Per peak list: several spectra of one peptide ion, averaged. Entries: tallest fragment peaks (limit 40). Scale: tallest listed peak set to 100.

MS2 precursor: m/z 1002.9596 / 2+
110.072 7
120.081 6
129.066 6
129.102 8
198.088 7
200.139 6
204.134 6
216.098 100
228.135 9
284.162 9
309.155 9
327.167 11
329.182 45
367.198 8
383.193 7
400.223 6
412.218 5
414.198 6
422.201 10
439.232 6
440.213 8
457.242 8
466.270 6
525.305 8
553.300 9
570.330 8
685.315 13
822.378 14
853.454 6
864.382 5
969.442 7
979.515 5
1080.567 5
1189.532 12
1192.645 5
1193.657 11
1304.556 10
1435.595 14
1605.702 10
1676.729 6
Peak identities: y6+ (685.315); y7+ (822.378); y8+ (969.442); y10+ (1189.532); y11+ (1304.556); y12+ (1435.595); y14+ (1605.702); y15+ (1676.729); b2+ (216.098); b3+ (329.182); b4+ (400.223); b5+ (457.242); b6+ (570.330); b2-H2O+ (198.088); b4-NH3+ (383.193); b5-H2O+ (439.232); b5-NH3+ (440.213); b6-NH3+ (553.300); b16-NH3++ (864.382); AG internal (129.066); NL-CO internal (200.139); NL internal (228.135); FHH internal (422.201); immonium H (110.072); immonium F (120.081)
What it could be:
#1 TNLAGLMDGYFHHEASIE (prob. 0.99)
Monoisotopic mass: 2003.9047 Da
Share of listed intensity explained: 76%
Cleavages seen: 10 of 17
Taxon: Escherichia coli
Residues whose order the peaks leave open: T1-N2, G9-Y10, H13-E18

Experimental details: Sample origin: Escherichia coli. Fragmentation type: HCD.